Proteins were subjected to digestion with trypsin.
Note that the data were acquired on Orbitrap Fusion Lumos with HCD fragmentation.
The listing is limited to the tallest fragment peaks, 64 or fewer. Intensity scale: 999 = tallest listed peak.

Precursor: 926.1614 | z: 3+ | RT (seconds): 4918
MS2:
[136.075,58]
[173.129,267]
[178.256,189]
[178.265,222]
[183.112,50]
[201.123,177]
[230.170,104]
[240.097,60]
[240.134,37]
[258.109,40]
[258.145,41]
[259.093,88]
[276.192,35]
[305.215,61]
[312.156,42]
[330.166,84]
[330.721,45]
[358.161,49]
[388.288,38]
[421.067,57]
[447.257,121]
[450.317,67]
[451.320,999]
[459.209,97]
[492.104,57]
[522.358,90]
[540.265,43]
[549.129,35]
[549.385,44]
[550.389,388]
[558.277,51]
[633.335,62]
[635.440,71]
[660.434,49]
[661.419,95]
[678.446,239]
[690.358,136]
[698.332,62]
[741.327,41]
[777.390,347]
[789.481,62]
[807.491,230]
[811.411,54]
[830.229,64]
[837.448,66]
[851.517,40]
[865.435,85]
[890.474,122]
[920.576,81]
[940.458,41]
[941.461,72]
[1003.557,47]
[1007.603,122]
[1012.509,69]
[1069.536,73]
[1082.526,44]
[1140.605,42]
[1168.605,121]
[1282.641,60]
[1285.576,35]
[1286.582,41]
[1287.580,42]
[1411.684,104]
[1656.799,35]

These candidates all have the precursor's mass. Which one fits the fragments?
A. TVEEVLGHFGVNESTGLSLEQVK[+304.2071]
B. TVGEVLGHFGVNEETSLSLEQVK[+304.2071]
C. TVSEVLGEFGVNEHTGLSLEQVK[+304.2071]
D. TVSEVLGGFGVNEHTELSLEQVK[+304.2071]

TVEEVLGHFGVNESTGLSLEQVK[+304.2071], choice A.

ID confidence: 99%
Labelled peaks: 173.13 [a_2] | 183.11 [b_2-H2O] | 201.12 [b_2] | 240.10 [EQ-H2O internal] | 240.13 [GLS-H2O internal] | 258.11 [EQ internal] | 258.15 [GLS internal] | 259.09 [EE internal] | 305.22 [cleaved tag] | 312.16 [b_3-H2O] | 330.17 [b_3] | 358.16 [VEE internal] | 451.32 [y_1] | 459.21 [b_4] | 540.27 [b_5-H2O] | 550.39 [y_2] | 558.28 [b_5] | 660.43 [y_3-H2O] | 661.42 [y_3-NH3] | 678.45 [y_3] | 789.48 [y_4-H2O] | 807.49 [y_4] | 837.45 [a_8] | 865.44 [b_8] | 920.58 [y_5] | 1007.60 [y_6] | 1012.51 [b_9] | 1069.54 [b_10] | 1140.61 [a_11] | 1168.61 [b_11] | 1282.64 [b_12] | 1411.68 [b_13] | 1656.80 [b_16]